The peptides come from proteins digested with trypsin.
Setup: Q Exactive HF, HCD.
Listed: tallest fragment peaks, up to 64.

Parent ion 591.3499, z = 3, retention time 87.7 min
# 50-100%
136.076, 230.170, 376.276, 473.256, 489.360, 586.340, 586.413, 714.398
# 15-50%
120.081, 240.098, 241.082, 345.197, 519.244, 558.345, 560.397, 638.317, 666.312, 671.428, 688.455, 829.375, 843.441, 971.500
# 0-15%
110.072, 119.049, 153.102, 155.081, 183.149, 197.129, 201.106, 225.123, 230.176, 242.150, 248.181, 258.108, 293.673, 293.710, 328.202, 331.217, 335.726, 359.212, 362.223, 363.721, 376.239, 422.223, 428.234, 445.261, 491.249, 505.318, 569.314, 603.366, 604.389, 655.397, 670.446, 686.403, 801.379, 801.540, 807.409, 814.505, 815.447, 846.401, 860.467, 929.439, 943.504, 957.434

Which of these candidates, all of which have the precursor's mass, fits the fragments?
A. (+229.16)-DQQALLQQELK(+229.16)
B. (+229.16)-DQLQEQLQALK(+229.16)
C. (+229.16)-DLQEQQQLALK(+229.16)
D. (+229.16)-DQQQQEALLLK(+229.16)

Option: B; peptide: (+229.16)-DQLQEQLQALK(+229.16). The number of matched b and y ions is 4 for A, 11 for B, 8 for C and 4 for D.

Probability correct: 99%
Fragment ions: 376.276 y1 | 473.256 b2 | 586.340 b3 | 230.170 cleaved tag | 489.360 y2 | 714.398 b4 | 560.397 y3 | 843.441 b5 | 971.500 b6 | 688.455 y4 | 345.197 b1 | 558.345 a3 | 240.098 QE-H2O internal | 671.428 y4-NH3 | 258.108 QE internal | 445.261 a2 | 801.540 y5 | 686.403 a4 | 815.447 a5 | 242.150 QL internal | 670.446 y4-H2O | 943.504 a6 | 569.314 b3-NH3